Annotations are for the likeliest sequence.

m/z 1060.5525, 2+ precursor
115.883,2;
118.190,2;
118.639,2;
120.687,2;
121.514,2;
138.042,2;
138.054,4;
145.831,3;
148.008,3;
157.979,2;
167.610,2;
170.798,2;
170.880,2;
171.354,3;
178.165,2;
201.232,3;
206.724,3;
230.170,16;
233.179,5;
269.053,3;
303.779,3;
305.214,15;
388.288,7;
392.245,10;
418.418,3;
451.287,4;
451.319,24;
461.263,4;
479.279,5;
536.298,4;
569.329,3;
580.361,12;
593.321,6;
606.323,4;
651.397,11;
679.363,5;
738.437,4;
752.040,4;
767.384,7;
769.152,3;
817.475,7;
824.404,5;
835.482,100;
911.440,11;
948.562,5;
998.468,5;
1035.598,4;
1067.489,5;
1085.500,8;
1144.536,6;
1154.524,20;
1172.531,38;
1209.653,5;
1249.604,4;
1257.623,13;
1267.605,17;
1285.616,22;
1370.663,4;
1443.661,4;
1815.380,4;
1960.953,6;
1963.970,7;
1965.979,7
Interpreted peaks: 451.32 [y1 +K(tmtpro)]; 580.36 [y2 +E]; 651.40 [y3 +A]; 835.48 [y5 +PS]; 948.56 [y6 +I]; 1035.60 [y7 +S]; 1209.65 [y9 +SS]; 392.25 [b1 +(tmtpro)-S]; 479.28 [b2 +S]; 536.30 [b3 +G]; 593.32 [b4 +G]; 767.38 [b6 +SS]; 824.40 [b7 +G]; 911.44 [b8 +S]; 998.47 [b9 +S]; 1085.50 [b10 +S]; 1172.53 [b11 +S]; 1285.62 [b12 +I]; 817.48 [y5-H2O]; 461.26 [b2-H2O]; 1067.49 [b10-H2O]; 1154.52 [b11-H2O]; 1267.61 [b12-H2O]; 451.29 [a2]; 1144.54 [a11]; 1257.62 [a12]; 305.21 [tag ion]
Best candidate: (tmtpro)-SSGGSSGSSSSIPSAEK(tmtpro)
P(correct): 99%
Error: +0.7 ppm
Bonds covered: 14 of 16
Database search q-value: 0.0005
Precursor neutral mass: 2119.090 Da

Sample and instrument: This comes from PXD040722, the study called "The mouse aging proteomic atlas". Origin (species): Mus musculus. Sample details: strain: C57BL/6J; genotype: wild type; mixed in run: ages 6, 15, 24 and 30 months. Proteolysis: trypsin. Instrument = Orbitrap Fusion Lumos.